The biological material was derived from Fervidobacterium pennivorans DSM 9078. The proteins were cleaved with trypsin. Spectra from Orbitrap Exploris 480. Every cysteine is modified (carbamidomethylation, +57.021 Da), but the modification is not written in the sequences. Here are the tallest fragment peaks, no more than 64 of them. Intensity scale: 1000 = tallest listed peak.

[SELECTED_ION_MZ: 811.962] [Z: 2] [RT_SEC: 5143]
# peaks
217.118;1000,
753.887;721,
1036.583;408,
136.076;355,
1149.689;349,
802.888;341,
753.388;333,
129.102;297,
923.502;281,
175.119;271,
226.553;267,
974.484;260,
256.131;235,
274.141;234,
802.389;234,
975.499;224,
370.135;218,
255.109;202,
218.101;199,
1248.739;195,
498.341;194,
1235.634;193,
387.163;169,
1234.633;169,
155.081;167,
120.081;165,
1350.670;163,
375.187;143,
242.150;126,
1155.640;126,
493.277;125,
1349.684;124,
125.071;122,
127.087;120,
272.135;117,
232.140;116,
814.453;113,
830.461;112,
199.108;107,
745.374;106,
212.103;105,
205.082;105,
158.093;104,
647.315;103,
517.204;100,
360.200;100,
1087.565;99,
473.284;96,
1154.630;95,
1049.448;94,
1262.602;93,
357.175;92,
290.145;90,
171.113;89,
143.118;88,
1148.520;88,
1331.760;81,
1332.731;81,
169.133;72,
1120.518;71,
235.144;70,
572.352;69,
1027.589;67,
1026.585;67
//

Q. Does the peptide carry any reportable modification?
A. Modifications to report: none.

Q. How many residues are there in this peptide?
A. 15 residues in total.

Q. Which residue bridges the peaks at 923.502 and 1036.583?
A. The separation is 113.081, consistent with leucine or isoleucine (L/I) at residue mass 113.084.

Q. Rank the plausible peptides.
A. LIEHPYGILLVTGPT (firm)

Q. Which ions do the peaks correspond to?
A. imm. Y = 136.076 | y_2-H2O = 199.108 | y_2 = 217.118 | y_3-H2O = 256.131 | y_3 = 274.141 | y_4-H2O = 357.175 | y_4 = 375.187 | b_4 = 493.277 | b_6 = 753.388 | b_8 = 923.502 | b_9 = 1036.583 | b_11 = 1248.739 | b_12-H2O = 1331.760

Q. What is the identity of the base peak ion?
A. That peak, m/z 217.118, is y_2: the last 2 residues (PT), charge 1+.

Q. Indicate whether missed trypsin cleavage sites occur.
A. Missed cleavages: none.

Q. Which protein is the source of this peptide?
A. Type II secretory pathway, ATPase PulE/Tfp pilus assembly pathway, ATPase PilB (Ferpe_0377, H9UAH4), residues 304 to 318.